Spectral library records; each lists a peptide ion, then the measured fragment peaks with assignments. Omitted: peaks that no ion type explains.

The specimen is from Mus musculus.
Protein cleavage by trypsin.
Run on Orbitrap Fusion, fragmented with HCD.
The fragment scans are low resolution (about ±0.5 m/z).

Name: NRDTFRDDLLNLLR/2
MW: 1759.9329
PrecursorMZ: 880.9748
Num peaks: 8
175.05 91 y1
288.21 70 y2
386.19 56 b3
628.35 31 y5
741.54 79 y6
872.33 999 parent-H2O++
905.37 81 b7
971.55 36 y8
Probability: 99%

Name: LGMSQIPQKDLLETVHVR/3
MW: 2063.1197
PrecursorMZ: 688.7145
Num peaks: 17
171.07 118 b2
175.12 164 y1
411.19 134 y3
510.30 109 y4
517.22 117 b5
611.34 248 y5
718.18 999 y12++
740.44 425 y6
741.42 129 y6 isotope
774.67 205 y13++
853.53 277 y7
854.55 111 y7 isotope
881.96 217 y15++
947.71 204 y16++
966.51 118 y8
976.25 468 y17++
1081.61 129 y9
Probability: 99%

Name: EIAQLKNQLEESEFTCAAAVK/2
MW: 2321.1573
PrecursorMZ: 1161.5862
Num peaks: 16
129.11 283 y1-H2O
147.10 153 y1
243.14 178 b2
314.13 159 b3
317.22 157 y3
388.26 200 y4
424.20 180 b4-H2O
442.26 247 b4
555.29 169 b5
797.54 178 b7
1003.69 245 b18++
1026.56 238 y10
1040.73 339 y19++
1152.90 999 parent-H2O++
1155.51 258 y11
1284.63 191 y12
Probability: 99%